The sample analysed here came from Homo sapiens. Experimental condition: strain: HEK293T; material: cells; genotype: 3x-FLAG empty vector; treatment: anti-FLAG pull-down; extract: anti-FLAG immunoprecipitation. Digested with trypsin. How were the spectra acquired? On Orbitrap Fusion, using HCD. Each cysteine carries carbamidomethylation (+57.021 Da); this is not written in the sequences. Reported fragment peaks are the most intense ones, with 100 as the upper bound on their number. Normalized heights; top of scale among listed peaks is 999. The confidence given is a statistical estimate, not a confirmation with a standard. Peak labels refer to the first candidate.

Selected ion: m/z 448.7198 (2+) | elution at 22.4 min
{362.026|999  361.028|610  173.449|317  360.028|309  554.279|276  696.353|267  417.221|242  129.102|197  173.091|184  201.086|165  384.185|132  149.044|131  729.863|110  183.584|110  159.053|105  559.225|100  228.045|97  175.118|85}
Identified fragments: 175.12 (y_1) | 417.22 (y_3) | 554.28 (y_4) | 696.35 (y_6) | 201.09 (b_2) | 173.09 (a_2)
Hits:
1. AEAAHNQR: 98%
Modifications: none
Calculated mass: 895.4260 Da
Explained intensity: 27%
Bonds covered: 4 of 7
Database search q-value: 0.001
Taxon: Homo sapiens
Neutral mass: 895.425 Da
Order not fixed by the main ion series: A1-E2, N6-Q7